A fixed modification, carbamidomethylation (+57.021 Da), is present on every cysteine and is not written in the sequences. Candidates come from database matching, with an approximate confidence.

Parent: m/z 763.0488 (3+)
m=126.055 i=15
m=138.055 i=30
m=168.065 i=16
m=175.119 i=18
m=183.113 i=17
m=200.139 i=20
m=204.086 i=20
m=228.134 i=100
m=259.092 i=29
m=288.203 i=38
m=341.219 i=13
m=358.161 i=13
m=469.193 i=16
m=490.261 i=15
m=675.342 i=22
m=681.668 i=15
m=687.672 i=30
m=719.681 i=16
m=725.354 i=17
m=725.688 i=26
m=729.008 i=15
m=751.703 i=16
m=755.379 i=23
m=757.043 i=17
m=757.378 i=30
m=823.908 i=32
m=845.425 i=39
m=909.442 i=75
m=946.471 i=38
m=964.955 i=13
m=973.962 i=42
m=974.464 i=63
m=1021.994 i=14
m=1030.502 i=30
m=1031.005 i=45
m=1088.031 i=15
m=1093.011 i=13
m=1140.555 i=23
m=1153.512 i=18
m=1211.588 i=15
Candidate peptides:
* LNLEGNHANLAGHTYQHEIR (prob. 0.99)
Elemental formula: C98H151N33O31 | Monoisotopic mass: 2286.1254 Da | Intensity explained: 69% | Cleavages seen: 12 of 19 | Measured neutral mass: 2286.125 Da | Order not shown by the fragments: G5-N6, A8-L10, G12-H13, Y15-E18
Matched peaks: 175.119 y1; 288.203 y2; 845.425 y6; 946.471 y7; 1140.555 y9; 1211.588 y10; 755.379 y13^2; 823.908 y14^2; 909.442 y16^2; 973.962 y17^2; 1030.502 y18^2; 725.354 y19^3; 228.134 b2; 341.219 b3; 964.955 y17-H2O^2; 1021.994 y18-NH3^2; 200.139 a2; 757.043 parent-H2O^3; 757.378 parent-NH3^3; 725.688 y19^3 M+1; 974.464 y17^2 M+1; 1031.005 y18^2 M+1

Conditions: Sample details: organism: human gut microbiota; material: fecal microbes (stool). The peptides come from proteins digested with trypsin. Acquisition: HCD on Orbitrap Fusion.